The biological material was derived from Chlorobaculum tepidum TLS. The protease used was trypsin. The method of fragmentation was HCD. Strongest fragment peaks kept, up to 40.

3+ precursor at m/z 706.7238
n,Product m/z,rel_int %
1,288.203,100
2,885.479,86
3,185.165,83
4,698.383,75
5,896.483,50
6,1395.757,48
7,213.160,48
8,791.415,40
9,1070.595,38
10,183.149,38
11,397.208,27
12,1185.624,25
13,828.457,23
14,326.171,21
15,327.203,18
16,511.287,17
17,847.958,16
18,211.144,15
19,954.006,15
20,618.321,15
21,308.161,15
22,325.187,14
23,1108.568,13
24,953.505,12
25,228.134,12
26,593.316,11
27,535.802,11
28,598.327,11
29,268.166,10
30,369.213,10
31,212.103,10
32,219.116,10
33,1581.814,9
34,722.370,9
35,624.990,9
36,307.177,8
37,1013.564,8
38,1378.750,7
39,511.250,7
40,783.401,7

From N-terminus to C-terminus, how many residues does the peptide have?
Peptide length = 20 residues.

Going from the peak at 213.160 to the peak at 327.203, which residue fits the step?
The spacing comes out at 114.043. That corresponds to asparagine (N), residue mass 114.043.

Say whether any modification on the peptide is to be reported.
No, none.

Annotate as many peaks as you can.
y2 288.203, y5 618.321, y7 828.457, y8 885.479, y9 1013.564, y10 1070.595, y10(2+) 535.802, y11 1185.624, y11(2+) 593.316, y13 1395.757, y13(2+) 698.383, y15 1581.814, y15(2+) 791.415, y16(2+) 847.958, y17(2+) 896.483, y18(2+) 953.505, b2 213.160, b3 327.203, a2 185.165, internal PL-CO 183.149, internal PL 211.144, internal NP 212.103, internal IN 228.134, internal PLG 268.166, internal INP 325.187, internal PID 326.171, internal PLGE 397.208, internal PIDGK 511.287, y18(2+) M+1 954.006

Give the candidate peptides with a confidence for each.
VINPLGEPIDGKGPINTDIR (very high)

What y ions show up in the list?
y2, y5, y7, y8, y9, y10, y11, y13, y15, y16, y17 and y18.

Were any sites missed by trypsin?
1: after K12.

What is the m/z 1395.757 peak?
Peak at m/z 1395.757, assigned y13: the last 13 residues (PIDGKGPINTDIR), charge 1+.

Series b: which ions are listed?
b2 and b3.